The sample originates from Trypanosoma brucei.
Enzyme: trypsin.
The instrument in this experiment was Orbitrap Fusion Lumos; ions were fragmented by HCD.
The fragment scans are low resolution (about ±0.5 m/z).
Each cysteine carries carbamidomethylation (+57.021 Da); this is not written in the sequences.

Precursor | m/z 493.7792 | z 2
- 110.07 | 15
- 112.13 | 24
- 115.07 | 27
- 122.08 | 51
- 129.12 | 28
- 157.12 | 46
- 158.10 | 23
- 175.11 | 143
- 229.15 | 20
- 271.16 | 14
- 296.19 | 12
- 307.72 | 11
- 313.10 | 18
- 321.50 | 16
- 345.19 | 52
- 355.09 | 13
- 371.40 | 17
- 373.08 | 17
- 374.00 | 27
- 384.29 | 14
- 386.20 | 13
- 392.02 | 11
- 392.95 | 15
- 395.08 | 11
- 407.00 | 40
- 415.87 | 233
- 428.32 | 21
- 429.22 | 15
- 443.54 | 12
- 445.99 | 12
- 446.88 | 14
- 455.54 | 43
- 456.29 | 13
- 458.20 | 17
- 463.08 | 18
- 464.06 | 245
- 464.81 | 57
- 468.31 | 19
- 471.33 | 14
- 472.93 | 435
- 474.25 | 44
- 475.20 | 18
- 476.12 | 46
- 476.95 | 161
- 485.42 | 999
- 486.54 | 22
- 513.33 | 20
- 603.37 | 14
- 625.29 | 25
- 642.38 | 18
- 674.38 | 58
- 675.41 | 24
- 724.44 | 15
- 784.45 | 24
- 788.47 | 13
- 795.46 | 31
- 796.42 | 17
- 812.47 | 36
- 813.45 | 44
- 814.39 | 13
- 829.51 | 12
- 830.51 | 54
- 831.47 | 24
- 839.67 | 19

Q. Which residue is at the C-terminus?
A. Arginine, symbol R.

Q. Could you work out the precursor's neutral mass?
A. Subtract 1.00728 from the m/z and multiply the result by 2: 985.544 Da.

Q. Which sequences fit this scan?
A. RRAEEVAR [0.99]

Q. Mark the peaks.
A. 129.12 a1, 157.12 y1-H2O, 175.11 y1, 345.19 y3, 415.87 y7(2+), 474.25 y4, 475.20 y4+i, 625.29 b5-NH3, 674.38 y6, 675.41 y6+i, 784.45 a7, 795.46 b7-NH3, 796.42 b7-NH3+i, 813.45 y7-NH3, 814.39 y7-NH3+i, 830.51 y7, 831.47 y7+i